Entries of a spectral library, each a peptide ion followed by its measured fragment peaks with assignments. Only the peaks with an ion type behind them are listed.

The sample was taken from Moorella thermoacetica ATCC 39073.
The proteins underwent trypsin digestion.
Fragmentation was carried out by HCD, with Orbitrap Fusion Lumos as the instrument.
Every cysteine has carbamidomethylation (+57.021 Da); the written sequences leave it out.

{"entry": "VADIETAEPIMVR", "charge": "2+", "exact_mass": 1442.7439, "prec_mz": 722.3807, "peak_mz": [143.118, 171.113, 173.092, 175.119, 183.149, 187.071, 201.089, 201.123, 211.144, 215.139, 229.119, 243.134, 274.188, 286.140, 300.156, 302.135, 340.151, 342.186, 358.160, 371.229, 388.201, 399.225, 405.229, 429.199, 500.274, 518.312, 528.267, 598.339, 611.302, 615.365, 713.872, 726.397, 727.384, 744.408, 815.445, 899.468, 916.493, 1027.524, 1045.535, 1158.619, 1273.646, 1344.679], "rel_int": [12, 15, 2, 14, 2, 2, 1, 25, 2, 3, 8, 8, 3, 75, 6, 1, 2, 2, 6, 23, 2, 4, 6, 6, 2, 1, 3, 5, 2, 69, 7, 4, 2, 32, 45, 1, 91, 17, 100, 15, 25, 6], "annotation": ["a2", "b2", "int(TA)", "y1", "int(PI-CO)", "int(AD)", "int(AE)", "int(DI-CO)", "int(PI)", "int(IE-CO)", "int(DI)", "int(IE)", "y2", "b3", "int(ADI)", "int(ETA)", "int(DIE-H2O)", "int(PIM)", "int(DIE)", "a4", "y3-NH3", "b4", "y3", "int(ADIE)", "a5", "y4", "b5", "y5-NH3", "b6-H2O", "y5", "p-NH3++", "y6-H2O", "y6-NH3", "y6", "y7", "y8-NH3", "y8", "y9-H2O", "y9", "y10", "y11", "y12"]}
Assignment confidence: 0.99

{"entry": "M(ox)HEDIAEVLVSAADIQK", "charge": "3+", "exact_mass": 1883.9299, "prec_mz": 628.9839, "peak_mz": [110.072, 129.103, 130.086, 147.113, 157.134, 159.076, 173.092, 185.128, 185.166, 201.087, 201.123, 213.159, 229.119, 230.113, 242.151, 257.161, 258.145, 275.172, 285.101, 345.139, 388.256, 421.674, 471.202, 503.282, 529.172, 557.297, 574.319, 614.263, 642.255, 645.362, 713.295, 732.390, 831.462, 842.336, 877.407, 941.405, 1054.480], "rel_int": [18, 14, 11, 22, 8, 8, 9, 8, 16, 10, 18, 8, 9, 7, 17, 9, 16, 11, 6, 14, 10, 14, 15, 12, 9, 7, 23, 7, 21, 28, 24, 91, 66, 100, 14, 79, 24], "annotation": ["H immonium", "y1-H2O", "y1-NH3", "y1", "int(IA-CO)", "int(SA)", "int(AE-CO)", "int(IA)", "int(VL-CO)", "int(AE)", "int(DI-CO)", "int(VL)", "int(DI)", "int(SAA)", "int(IQ)", "y2-H2O", "y2-NH3", "y2", "b2", "int(SAAD)", "y3", "b7++", "b8++", "y4", "b4", "y5-NH3", "y5", "a5", "b5", "y6", "b6", "y7", "y8", "b7", "b8-CH4SO", "b8", "b9"]}
Assignment confidence: 0.99

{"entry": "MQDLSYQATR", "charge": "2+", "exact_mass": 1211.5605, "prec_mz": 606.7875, "peak_mz": [136.076, 158.093, 175.119, 201.124, 229.119, 243.080, 244.093, 259.141, 260.107, 276.168, 292.129, 316.153, 330.178, 347.204, 357.175, 358.106, 375.133, 379.162, 458.239, 470.206, 475.263, 532.263, 621.300, 638.326, 707.344, 708.332, 725.359, 820.429, 838.443, 935.453, 936.443, 953.470, 1063.519, 1064.502, 1081.529], "rel_int": [3, 2, 11, 2, 1, 12, 12, 1, 17, 4, 1, 2, 2, 8, 2, 6, 25, 2, 3, 2, 12, 11, 1, 22, 2, 2, 55, 2, 38, 4, 3, 100, 2, 17, 13], "annotation": ["Y immonium", "y1-NH3", "y1", "int(LS)", "int(DL)", "b2-NH3", "int(QD)", "y2-NH3", "b2", "y2", "int(YQ)", "int(DLS)", "y3-NH3", "y3", "int(QDL)", "b3-NH3", "b3", "int(SYQ)", "y4-NH3", "b4-H2O", "y4", "y9-H2O++", "y5-NH3", "y5", "y6-H2O", "y6-NH3", "y6", "y7-H2O", "y7", "y8-H2O", "y8-NH3", "y8", "y9-H2O", "y9-NH3", "y9"]}
Assignment confidence: 0.99

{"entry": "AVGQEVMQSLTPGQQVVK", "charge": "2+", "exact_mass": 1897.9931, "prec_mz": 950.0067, "peak_mz": [143.118, 147.113, 171.113, 228.135, 246.181, 283.140, 285.158, 315.129, 356.195, 411.196, 414.201, 468.214, 473.315, 485.231, 510.268, 556.312, 567.279, 584.307, 609.338, 658.387, 738.413, 755.442, 825.402, 969.576, 1038.585, 1056.605, 1166.655, 1167.643, 1184.659, 1315.705, 1414.769, 1543.820], "rel_int": [13, 6, 12, 7, 6, 13, 8, 18, 7, 18, 15, 7, 8, 16, 25, 4, 5, 10, 12, 5, 6, 100, 4, 11, 6, 27, 4, 10, 15, 27, 10, 6], "annotation": ["a2", "y1", "b2", "b3", "y2", "int(PGQ)", "int(VGQ)", "int(GQE)", "b4", "int(PGQQ)", "int(VGQE)", "b5-NH3", "y4", "b5", "int(PGQQV)", "a6", "b6-NH3", "b6", "int(PGQQVV)", "y6", "y7-NH3", "y7", "b8-H2O", "y9", "y10-H2O", "y10", "y11-H2O", "y11-NH3", "y11", "y12", "y13", "y14"]}
Assignment confidence: 0.99